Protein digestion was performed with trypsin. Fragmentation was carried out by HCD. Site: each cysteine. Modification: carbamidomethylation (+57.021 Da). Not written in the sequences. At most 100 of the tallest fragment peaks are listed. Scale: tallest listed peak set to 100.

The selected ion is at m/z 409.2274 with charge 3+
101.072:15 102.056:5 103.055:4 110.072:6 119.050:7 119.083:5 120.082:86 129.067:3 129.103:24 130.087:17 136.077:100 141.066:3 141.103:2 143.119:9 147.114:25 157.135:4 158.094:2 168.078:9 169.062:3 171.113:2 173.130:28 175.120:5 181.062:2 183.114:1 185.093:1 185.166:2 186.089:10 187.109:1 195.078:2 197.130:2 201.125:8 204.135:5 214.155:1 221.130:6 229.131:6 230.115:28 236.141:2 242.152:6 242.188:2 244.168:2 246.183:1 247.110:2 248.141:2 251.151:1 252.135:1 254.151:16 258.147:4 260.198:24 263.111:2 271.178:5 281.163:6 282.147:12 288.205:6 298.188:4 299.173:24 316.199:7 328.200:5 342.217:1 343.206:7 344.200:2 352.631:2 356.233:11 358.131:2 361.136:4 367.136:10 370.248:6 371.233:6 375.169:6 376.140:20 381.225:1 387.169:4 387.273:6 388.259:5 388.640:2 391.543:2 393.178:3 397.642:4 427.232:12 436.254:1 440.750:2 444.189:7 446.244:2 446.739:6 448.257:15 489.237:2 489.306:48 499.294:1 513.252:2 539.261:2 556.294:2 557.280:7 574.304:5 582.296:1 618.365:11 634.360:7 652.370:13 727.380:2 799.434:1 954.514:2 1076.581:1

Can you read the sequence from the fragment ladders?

The precursor's neutral mass is 1224.660 Da, given m/z 409.2274 and charge 3+.

Start at 19.018 (water plus a proton) and follow the y series from the C-terminus:
y1 147.114: +128.096 = K
y2 260.198: +113.084 = L/I
y3 388.259: +128.061 = Q
y4 489.306: +101.047 = T
y5 652.370: +163.064 = Y
y6 799.434: +147.064 = F
Interval from the last y ion to the full peptide (MH+): 426.23 = an open gap

From a start of one proton (1.007), the b ions read from the N-terminal end:
b2 186.089: +185.082 = a gap, perhaps A + N, or G + Q
b3 299.173: +113.084 = L/I
b4 427.232: +128.059 = Q
b5 574.304: +147.072 = F

Sequence with mass gaps: (185.082 Da)LQFYTQLK. I and L are not distinguished.

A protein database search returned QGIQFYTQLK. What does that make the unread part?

- QG: calculated 185.080, observed 185.082
Calculated mass 1224.650 Da; observed 1224.660 Da.

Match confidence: near certain
What each peak is: 136.077 is Imm-Y | 120.082 is Imm-F | 489.306 is y4+ | 230.115 is internal-TQ | 147.114 is y1+ | 129.103 is y1-H2O+ | 260.198 is y2+ | 299.173 is b3+ | 130.087 is y1-NH3+ | 101.072 is a1+ | 652.370 is y5+ | 282.147 is b3-NH3+ | 427.232 is b4+ | 186.089 is b2+ | 143.119 is internal-GI-CO | 168.078 is b2-H2O+ | 634.360 is y5-H2O+ | 557.280 is b5-NH3+ | 371.233 is y3-NH3+ | 242.152 is internal-IQ | 281.163 is b3-H2O+ | 370.248 is y3-H2O+ | 375.169 is internal-YTQ-H2O | 271.178 is a3+ | 574.304 is b5+ | 388.259 is y3+ | 169.062 is b2-NH3+ | 393.178 is internal-YTQ | 158.094 is a2+ | 556.294 is b5-H2O+ | 446.244 is internal-GIQF | 171.113 is internal-GI | 242.188 is y2-H2O+ | 214.155 is internal-IQ-CO | 799.434 is y6+